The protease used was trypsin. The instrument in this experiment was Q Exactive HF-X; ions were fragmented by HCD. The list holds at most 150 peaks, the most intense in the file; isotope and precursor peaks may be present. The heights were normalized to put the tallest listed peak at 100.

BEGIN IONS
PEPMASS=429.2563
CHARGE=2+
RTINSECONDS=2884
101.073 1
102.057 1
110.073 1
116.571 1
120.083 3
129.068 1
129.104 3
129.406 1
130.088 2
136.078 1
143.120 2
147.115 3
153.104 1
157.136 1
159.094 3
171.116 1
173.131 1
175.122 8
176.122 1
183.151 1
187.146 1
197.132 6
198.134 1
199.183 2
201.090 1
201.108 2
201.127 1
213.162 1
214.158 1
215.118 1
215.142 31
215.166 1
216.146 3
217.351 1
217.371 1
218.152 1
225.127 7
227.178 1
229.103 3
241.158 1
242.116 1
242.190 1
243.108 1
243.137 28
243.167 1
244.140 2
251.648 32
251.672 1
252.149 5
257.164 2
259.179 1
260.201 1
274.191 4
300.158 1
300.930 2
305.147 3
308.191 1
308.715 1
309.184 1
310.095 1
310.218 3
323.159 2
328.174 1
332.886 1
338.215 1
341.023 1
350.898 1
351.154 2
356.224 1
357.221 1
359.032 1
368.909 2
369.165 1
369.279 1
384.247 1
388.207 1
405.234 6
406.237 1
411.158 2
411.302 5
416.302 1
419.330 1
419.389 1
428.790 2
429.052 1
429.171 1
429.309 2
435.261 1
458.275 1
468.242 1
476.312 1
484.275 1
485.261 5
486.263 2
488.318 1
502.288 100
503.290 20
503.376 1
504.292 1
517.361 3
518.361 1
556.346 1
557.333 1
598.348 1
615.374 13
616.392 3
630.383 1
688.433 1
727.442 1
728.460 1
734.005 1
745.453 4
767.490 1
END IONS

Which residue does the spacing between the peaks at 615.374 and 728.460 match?
Observed difference: 113.086. Matching residue: leucine or isoleucine (L/I). Residue mass: 113.084.

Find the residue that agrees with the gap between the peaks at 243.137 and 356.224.
Gap 113.087: leucine or isoleucine (L/I), residue mass 113.084.

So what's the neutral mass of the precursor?
Applying (m/z − 1.00728) × 2 yields 856.498 Da.

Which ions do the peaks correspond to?
502.288 -> y_4; 251.648 -> y_4^2; 215.142 -> a_2; 243.137 -> b_2; 503.290 -> y_4+i; 615.374 -> y_5; 175.122 -> y_1; 225.127 -> b_2-H2O; 405.234 -> y_3; 252.149 -> y_4^2+i; 485.261 -> y_4-NH3; 274.191 -> y_2; 229.103 -> int(PM); 216.146 -> a_2+i; 244.140 -> b_2+i; 257.164 -> y_2-NH3; 201.108 -> int(PM-CO); 486.263 -> y_4-NH3+i; 199.183 -> int(LI-CO); 102.057 -> a_1; 308.191 -> y_5^2; 328.174 -> int(PMV); 406.237 -> y_3+i; 598.348 -> y_5-NH3; 728.460 -> y_6; 504.292 -> y_4+2i; 338.215 -> b_3-H2O; 356.224 -> b_3; 388.207 -> y_3-NH3; 227.178 -> int(LI); 484.275 -> y_4-H2O

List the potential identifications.
ELIPMVR
Est. probability: 99%
Runners-up: none

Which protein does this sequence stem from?
YdbS-like PH domain-containing protein (CNY62_09345, A0A1D2LY79, Brochothrix thermosphacta), residues 98 to 104 (other genes whose proteins hold it: 1).

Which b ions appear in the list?
b2 and b3.

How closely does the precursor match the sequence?
Calculated m/z: 429.2493; error: +16.3 ppm.

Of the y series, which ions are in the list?
y1, y2, y3, y4, y5 and y6.